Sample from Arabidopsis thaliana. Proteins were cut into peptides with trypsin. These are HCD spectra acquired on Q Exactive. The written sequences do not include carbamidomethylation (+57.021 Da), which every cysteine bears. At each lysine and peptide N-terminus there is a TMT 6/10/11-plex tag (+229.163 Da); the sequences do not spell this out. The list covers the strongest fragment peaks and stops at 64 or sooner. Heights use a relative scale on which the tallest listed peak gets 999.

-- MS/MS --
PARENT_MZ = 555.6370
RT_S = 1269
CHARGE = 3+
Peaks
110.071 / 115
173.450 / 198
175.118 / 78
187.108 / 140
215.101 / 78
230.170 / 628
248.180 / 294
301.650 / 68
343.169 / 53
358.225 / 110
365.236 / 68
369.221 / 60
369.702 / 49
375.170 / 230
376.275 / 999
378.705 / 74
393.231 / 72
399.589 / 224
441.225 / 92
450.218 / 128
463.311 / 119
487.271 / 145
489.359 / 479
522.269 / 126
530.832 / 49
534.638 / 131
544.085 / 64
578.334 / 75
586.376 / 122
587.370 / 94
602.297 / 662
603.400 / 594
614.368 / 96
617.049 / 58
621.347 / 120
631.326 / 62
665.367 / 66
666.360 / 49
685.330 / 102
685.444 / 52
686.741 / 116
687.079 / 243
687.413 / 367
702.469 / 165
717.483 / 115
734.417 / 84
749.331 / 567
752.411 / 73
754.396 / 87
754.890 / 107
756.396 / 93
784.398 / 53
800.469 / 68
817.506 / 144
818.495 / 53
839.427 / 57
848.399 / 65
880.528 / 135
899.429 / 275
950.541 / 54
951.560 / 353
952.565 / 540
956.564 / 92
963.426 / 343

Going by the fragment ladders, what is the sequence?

The precursor is at m/z 555.6370, its charge is 3+, and its neutral mass is 1663.889 Da.

Series: y; read from: C-terminus; start: water plus a proton (19.018):
y1 376.275: +357.257 = K(+229.16)
y2 489.359: +113.084 = L/I
y3 603.400: +114.041 = N
y4 702.469: +99.069 = V
Mass difference, last y ion to MH+: 962.43 = a gap, left open

b ions: N-terminus first, starting mass one proton (1.007):
b1 358.225: +357.218 = Q with the terminal +229.16
b2 487.271: +129.046 = E
b3 602.297: +115.026 = D
b4 749.331: +147.034 = M(+15.99)
b5 848.399: +99.068 = V
b6 963.426: +115.027 = D

The assignment is QEDM(+15.99)VDVNLK, and calculation gives its mass as 1663.886 Da. Telling L from I takes more than these masses.

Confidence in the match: very high
Annotated peaks: 376.28 = y1; 602.30 = b3; 230.17 = tag ion; 603.40 = y3; 749.33 = b4; 489.36 = y2; 963.43 = b6; 899.43 = b6-CH4SO; 702.47 = y4; 487.27 = b2; 187.11 = VD-CO internal; 586.38 = y3-NH3; 358.23 = b1; 685.33 = b4-CH4SO; 215.10 = VD internal; 800.47 = y5-NH3; 848.40 = b5; 784.40 = b5-CH4SO; 685.44 = y4-NH3